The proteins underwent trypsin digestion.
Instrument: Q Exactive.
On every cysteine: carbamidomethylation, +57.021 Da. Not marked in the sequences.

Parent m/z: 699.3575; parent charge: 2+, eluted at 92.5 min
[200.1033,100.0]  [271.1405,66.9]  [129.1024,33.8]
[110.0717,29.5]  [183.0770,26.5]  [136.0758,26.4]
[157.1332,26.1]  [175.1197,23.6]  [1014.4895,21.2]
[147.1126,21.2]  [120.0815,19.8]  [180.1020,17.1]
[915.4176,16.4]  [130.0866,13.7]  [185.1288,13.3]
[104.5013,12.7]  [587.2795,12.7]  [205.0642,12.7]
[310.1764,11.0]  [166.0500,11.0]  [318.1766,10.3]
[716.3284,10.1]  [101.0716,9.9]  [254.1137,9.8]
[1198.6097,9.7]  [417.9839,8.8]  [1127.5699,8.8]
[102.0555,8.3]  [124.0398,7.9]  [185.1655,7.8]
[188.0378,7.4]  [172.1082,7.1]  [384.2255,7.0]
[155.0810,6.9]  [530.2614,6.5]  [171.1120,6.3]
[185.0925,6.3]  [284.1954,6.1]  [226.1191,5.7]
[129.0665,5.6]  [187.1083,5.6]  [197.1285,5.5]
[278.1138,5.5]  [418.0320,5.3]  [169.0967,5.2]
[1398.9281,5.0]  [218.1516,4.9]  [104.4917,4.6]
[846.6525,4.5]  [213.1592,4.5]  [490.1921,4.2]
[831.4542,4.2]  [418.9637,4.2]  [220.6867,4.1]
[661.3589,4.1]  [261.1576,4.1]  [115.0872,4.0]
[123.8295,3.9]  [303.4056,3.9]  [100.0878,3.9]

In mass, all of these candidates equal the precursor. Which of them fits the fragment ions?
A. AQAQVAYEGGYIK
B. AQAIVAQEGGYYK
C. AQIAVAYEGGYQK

AQAIVAQEGGYYK, choice B. In terms of matched b and y ions, the counts are 5 for A, 12 for B and 6 for C.

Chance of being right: 0.99
Fragment ions: y1 at 147.1126, y2 at 310.1764, y4 at 530.2614, y5 at 587.2795, y6 at 716.3284, y8 at 915.4176, y9 at 1014.4895, y10 at 1127.5699, y11 at 1198.6097, b2 at 200.1033, b3 at 271.1405, b4 at 384.2255, y1-H2O at 129.1024, y1-NH3 at 130.0866, b2-NH3 at 183.0770, b3-NH3 at 254.1137, a2 at 172.1082, AI-CO internal at 157.1332, VA internal at 171.1120, AI internal at 185.1288, IV-CO internal at 185.1655, IV internal at 213.1592, GGY internal at 278.1138, AIV internal at 284.1954, immonium Q at 101.0716, immonium E at 102.0555, immonium Y at 136.0758